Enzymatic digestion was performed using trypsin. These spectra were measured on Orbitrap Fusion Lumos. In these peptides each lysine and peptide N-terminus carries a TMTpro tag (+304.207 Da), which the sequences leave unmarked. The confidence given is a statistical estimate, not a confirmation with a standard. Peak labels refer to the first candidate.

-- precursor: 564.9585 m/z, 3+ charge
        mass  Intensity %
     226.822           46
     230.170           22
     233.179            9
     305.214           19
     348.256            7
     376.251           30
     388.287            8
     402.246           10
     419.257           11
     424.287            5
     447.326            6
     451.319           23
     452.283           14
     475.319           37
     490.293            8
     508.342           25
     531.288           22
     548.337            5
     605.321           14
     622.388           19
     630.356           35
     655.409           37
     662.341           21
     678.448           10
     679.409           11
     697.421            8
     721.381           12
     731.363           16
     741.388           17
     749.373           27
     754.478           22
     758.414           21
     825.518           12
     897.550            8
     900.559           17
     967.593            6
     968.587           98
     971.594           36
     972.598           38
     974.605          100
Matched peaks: 630.356 y5, 749.373 b5, 531.288 y4, 662.341 b4, 758.414 y6, 305.214 intact tag, 741.388 y6-NH3, 731.363 b5-H2O, 605.321 b3, 721.381 a5, 419.257 b1, 402.246 y3, 490.293 b2
Peptide: NADGSWQVENLR (confidence 99%)
Mods: only the fixed ones | Precursor mass error: -0.9 ppm | Matched intensity: 26% | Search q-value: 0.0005 | Order not fixed by the main ion series: N10-R12